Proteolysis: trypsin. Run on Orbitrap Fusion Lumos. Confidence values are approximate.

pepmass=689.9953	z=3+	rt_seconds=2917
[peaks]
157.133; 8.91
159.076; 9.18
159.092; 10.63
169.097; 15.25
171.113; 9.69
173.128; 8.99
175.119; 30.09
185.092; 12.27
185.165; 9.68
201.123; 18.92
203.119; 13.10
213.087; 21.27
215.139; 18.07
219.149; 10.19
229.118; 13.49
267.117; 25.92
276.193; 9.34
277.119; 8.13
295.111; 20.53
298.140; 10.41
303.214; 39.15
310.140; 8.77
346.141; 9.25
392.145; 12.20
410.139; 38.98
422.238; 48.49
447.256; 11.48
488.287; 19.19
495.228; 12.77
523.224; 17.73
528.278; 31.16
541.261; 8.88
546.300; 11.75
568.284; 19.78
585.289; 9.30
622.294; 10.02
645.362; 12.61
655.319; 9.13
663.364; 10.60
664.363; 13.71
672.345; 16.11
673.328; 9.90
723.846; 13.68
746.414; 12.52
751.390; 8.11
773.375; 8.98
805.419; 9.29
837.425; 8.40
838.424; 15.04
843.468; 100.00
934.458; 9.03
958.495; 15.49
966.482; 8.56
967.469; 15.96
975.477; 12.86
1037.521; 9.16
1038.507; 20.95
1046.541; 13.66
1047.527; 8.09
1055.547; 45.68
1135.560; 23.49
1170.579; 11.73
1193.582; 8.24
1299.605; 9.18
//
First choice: M(+15.99)FDIVFEDPDPAKQ(+0.98)DKR
ID confidence: 35%
Observed mass: 2066.964 Da
Assignments: int. PA (169.097) | y1 (175.119) | int. DP-CO (185.092) | int. DI-CO (201.123) | int. DP (213.087) | int. DI (229.118) | a2 (267.117) | int. FE (277.119) | b2 (295.111) | y2 (303.214) | int. PDP (310.140) | b3-CH4SO (346.141) | int. FED (392.145) | b3 (410.139) | y7++ (422.238) | a4 (495.228) | b4 (523.224) | y9++ (528.278) | int. PAKQ(+0.98)D (541.261) | b5 (622.294) | y12++ (723.846) | y6 (746.414) | y13++ (773.375) | y7 (843.468) | y8 (958.495) | y9 (1055.547) | y10 (1170.579) | y11 (1299.605)